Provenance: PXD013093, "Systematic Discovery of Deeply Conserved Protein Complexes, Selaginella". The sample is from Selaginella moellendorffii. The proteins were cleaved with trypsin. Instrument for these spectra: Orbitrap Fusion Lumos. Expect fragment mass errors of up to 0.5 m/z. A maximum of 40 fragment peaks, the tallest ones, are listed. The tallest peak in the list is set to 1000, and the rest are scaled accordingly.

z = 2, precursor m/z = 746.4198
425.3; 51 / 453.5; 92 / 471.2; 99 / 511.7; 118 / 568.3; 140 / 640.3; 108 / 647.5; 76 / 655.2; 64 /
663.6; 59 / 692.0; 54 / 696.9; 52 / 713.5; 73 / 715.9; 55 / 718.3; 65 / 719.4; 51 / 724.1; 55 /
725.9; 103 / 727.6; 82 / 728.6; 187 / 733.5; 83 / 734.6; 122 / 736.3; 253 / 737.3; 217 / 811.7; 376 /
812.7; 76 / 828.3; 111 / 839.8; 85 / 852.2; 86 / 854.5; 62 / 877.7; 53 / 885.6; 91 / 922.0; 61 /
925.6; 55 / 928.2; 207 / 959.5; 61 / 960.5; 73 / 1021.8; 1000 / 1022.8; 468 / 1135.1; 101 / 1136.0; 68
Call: EVELPIPVEELPK (prob. 0.99)
Mods: none
Error: +1.2 ppm
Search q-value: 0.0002
Protein: Uncharacterized protein (SELMODRAFT_444278, D8S8M4)
Residues: 2348-2360
Species: Selaginella moellendorffii
Order not fixed by the main ion series: E1-E3, P7-V8, E9-K13
Ion assignments:
ion	m/z
y9	1021.8
y9 iso1	1022.8
y7	811.7
b5	568.3
y9^2+	511.7
y10	1135.1
b4	471.2
b4-H2O	453.5
y7 iso1	812.7
b6-H2O	663.6
b8	877.7